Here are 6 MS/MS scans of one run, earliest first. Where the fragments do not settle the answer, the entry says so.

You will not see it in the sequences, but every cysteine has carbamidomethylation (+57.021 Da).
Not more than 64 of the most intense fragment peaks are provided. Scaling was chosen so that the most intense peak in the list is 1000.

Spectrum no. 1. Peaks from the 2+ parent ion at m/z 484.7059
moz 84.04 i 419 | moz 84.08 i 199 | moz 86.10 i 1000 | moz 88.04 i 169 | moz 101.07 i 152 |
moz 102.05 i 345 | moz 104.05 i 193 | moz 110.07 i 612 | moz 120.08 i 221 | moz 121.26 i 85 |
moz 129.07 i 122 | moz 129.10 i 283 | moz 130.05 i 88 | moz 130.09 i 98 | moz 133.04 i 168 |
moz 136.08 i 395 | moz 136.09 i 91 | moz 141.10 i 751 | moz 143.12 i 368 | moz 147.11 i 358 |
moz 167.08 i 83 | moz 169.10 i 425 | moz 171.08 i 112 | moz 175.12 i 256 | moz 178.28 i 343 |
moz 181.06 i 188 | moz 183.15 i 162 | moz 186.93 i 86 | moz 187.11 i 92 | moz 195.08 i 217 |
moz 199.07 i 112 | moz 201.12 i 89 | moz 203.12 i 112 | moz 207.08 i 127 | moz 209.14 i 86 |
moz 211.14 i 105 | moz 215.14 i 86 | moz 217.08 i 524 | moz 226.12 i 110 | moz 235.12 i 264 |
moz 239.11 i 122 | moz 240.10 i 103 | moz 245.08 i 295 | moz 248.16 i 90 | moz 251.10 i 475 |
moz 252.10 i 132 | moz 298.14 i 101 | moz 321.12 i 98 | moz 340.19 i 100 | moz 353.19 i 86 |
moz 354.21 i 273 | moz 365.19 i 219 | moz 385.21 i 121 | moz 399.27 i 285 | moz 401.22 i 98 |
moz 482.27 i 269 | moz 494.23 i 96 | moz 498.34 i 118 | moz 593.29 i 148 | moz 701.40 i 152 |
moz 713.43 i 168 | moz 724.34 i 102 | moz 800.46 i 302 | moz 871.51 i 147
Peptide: DEMVESMK
Certainty: leaning, 80%
Alternative assignments: something unlisted (doubtful, 20%)
Fragment ions:
- imm E-H2O, 84.04
- imm K-NH3, 84.08
- a1, 88.04
- imm E, 102.05
- imm M, 104.05
- y1-H2O, 129.10
- y1-NH3, 130.09
- y1, 147.11
- a2, 217.08
- b2, 245.08
- y3, 365.19
- y4, 494.23
- y5, 593.29

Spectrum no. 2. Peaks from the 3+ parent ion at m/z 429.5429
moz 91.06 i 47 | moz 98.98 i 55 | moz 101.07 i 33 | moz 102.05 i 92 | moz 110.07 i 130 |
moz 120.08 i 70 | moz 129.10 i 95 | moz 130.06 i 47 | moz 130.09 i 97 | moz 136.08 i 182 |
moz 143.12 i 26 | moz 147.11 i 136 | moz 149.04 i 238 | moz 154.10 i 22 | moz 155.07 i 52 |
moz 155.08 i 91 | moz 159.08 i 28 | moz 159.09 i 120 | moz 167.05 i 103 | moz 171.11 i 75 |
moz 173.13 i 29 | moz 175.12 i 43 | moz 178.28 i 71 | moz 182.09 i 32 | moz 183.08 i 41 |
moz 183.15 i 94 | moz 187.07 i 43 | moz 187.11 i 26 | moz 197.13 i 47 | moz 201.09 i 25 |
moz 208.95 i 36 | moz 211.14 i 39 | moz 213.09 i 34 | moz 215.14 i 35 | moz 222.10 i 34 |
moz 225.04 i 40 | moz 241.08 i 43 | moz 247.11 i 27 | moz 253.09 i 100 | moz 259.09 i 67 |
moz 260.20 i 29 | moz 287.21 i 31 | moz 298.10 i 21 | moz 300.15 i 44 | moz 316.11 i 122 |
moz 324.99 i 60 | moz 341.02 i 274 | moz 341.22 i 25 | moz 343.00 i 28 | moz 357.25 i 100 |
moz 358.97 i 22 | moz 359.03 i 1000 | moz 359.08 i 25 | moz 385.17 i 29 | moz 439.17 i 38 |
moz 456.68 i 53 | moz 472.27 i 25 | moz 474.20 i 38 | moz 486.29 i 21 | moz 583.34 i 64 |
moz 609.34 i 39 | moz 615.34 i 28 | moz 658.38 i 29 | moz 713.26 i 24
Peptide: QAEYWHDPIK
Certainty: confident, 99%
Alternative assignments: none
Fragment ions:
- a1, 101.07
- imm E, 102.05
- imm H, 110.07
- y1-H2O, 129.10
- y1-NH3, 130.09
- imm Y, 136.08
- y1, 147.11
- imm W, 159.09
- b2-H2O, 182.09
- b2-NH3, 183.08
- y2, 260.20
- y3, 357.25
- b7-H2O++, 456.68
- y4, 472.27
- b4-H2O, 474.20
- y5, 609.34

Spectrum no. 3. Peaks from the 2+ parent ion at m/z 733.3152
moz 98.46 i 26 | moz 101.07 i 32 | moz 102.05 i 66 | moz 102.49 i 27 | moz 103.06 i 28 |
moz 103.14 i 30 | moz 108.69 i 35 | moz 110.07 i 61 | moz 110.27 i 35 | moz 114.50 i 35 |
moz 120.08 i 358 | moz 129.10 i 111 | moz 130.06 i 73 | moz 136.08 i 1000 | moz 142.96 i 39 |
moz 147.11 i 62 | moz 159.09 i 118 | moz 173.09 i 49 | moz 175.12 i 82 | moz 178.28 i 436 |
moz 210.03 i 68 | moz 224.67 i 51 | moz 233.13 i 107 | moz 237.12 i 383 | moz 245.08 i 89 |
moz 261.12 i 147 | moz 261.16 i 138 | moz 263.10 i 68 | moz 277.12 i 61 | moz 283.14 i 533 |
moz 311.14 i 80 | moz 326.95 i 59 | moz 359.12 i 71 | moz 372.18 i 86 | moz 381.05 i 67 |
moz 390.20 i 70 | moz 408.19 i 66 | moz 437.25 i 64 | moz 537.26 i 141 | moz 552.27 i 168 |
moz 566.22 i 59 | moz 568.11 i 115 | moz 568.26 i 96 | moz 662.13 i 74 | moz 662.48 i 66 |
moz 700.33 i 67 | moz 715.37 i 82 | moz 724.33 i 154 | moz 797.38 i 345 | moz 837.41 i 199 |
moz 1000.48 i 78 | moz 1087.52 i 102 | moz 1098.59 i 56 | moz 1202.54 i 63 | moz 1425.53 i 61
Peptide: YFDENPYFENK
Certainty: fairly confident, 95%
Alternative assignments: none
Fragment ions:
- imm E, 102.05
- imm F, 120.08
- y1-H2O, 129.10
- imm Y, 136.08
- y1, 147.11
- int PY-CO, 233.13
- int DE, 245.08
- int PY, 261.12
- y2, 261.16
- int FD, 263.10
- int FE, 277.12
- a2, 283.14
- b2, 311.14
- int DEN, 359.12
- y3, 390.20
- int PYF, 408.19
- y5, 700.33
- y6, 797.38

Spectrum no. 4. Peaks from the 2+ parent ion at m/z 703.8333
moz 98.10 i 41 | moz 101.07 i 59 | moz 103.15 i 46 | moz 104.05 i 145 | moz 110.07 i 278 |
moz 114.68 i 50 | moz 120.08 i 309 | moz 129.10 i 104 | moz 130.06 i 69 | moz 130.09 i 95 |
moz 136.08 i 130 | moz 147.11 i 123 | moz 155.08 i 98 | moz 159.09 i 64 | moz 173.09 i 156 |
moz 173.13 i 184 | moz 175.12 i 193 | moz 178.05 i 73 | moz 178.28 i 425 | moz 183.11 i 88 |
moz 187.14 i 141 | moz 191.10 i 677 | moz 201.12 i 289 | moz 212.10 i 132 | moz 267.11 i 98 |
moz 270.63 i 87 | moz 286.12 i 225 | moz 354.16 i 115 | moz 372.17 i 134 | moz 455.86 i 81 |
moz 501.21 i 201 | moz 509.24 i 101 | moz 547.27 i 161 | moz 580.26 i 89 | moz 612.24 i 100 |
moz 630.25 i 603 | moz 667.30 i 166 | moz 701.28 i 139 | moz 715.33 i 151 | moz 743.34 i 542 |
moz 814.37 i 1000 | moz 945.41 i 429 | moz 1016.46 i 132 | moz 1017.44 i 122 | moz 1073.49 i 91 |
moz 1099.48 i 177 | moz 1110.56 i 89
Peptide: FSHEEIAMATVTA
Certainty: confident, 99%
Alternative assignments: none
Fragment ions:
- imm M, 104.05
- imm H, 110.07
- imm F, 120.08
- y2-H2O, 173.09
- int TV-CO, 173.13
- int TV-H2O, 183.11
- y2, 191.10
- int TV, 201.12
- int HE, 267.11
- b3-H2O, 354.16
- b4, 501.21
- int HEEI, 509.24
- b5-H2O, 612.24
- b5, 630.25
- b6, 743.34
- b7, 814.37
- b8, 945.41
- b9, 1016.46
- b10-H2O, 1099.48

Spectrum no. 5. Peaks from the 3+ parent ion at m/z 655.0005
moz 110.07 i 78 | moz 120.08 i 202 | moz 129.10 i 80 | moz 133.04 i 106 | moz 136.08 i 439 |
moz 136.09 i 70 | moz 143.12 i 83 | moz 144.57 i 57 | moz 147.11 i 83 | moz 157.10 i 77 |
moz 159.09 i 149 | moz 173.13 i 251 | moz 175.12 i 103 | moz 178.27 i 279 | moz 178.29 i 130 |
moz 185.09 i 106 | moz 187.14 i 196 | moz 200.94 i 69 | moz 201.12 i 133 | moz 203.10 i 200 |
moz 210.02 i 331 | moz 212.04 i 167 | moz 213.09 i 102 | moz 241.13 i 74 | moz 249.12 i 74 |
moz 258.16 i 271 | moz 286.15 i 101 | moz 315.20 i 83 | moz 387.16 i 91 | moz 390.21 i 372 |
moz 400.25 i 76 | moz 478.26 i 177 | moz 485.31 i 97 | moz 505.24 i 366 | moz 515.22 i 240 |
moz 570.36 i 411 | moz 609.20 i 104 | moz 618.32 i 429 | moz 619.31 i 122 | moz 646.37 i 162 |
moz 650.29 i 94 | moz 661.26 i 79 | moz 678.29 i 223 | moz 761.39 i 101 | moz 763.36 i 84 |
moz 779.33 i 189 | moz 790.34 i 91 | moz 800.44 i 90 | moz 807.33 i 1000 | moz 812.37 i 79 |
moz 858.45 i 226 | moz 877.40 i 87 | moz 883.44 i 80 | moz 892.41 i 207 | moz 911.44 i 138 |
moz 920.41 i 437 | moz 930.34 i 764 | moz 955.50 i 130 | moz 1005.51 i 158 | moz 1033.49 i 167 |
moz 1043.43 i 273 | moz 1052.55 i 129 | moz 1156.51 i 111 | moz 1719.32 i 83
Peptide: SLSCVAHGVPPPDVICVR
Certainty: fairly confident, 90%
Alternative assignments: none
Fragment ions:
- imm H, 110.07
- imm C(cam), 133.04
- a2, 173.13
- y1, 175.12
- b2, 201.12
- y8++, 478.26
- y5, 646.37
- y6, 761.39
- b8, 812.37
- y7, 858.45
- a9, 883.44
- b9, 911.44
- y8, 955.50
- y9, 1052.55

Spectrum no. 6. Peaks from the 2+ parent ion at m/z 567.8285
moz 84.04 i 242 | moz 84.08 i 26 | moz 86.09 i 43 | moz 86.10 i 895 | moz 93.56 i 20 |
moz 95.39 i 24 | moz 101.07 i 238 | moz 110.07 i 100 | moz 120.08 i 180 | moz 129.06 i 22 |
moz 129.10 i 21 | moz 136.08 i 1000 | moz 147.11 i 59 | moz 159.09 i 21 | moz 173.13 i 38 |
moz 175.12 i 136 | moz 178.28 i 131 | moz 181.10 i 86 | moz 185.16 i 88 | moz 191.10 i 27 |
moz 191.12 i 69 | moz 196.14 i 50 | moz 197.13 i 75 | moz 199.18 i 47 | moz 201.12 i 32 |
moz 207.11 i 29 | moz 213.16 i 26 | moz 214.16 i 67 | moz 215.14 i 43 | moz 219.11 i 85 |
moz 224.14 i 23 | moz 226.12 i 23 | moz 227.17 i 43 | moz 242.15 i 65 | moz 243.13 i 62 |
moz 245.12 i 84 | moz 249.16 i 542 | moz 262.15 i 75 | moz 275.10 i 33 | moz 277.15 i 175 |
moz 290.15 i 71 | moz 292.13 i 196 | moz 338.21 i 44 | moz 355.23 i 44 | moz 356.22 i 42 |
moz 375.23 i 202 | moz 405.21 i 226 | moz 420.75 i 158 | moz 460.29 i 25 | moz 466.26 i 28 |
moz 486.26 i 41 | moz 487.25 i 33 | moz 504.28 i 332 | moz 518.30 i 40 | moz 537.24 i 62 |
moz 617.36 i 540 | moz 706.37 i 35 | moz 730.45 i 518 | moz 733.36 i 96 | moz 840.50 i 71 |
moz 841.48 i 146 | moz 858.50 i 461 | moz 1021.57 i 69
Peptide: IYQLIEISR
Certainty: confident, 99%
Alternative assignments: none
Fragment ions:
- imm E-H2O, 84.04
- imm L/I, 86.10
- imm Q, 101.07
- imm Y, 136.08
- int IS-CO, 173.13
- y1, 175.12
- int LI-CO, 199.18
- int IS, 201.12
- int QL-CO, 214.16
- int IE-CO, 215.14
- int LI, 227.17
- int QL, 242.15
- int IE, 243.13
- y2-NH3, 245.12
- a2, 249.16
- y2, 262.15
- b2, 277.15
- int YQ, 292.13
- int LIE-H2O, 338.21
- int QLI, 355.23
- int LIE, 356.22
- y3, 375.23
- b3, 405.21
- y7-H2O++, 420.75
- y4-H2O, 486.26
- y4-NH3, 487.25
- y4, 504.28
- b4, 518.30
- y5, 617.36
- y6, 730.45
- y7-H2O, 840.50
- y7-NH3, 841.48
- y7, 858.50
- y8, 1021.57

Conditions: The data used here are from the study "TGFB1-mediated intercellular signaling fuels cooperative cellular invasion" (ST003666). This sample is of Homo sapiens origin. Experimental condition: material: conditioned medium; strain: leader subpopulation. Protein digestion was performed with trypsin. For these measurements the instrument was Thermo Orbitrap Fusion Lumos Tribrid and fragmentation was done by HCD.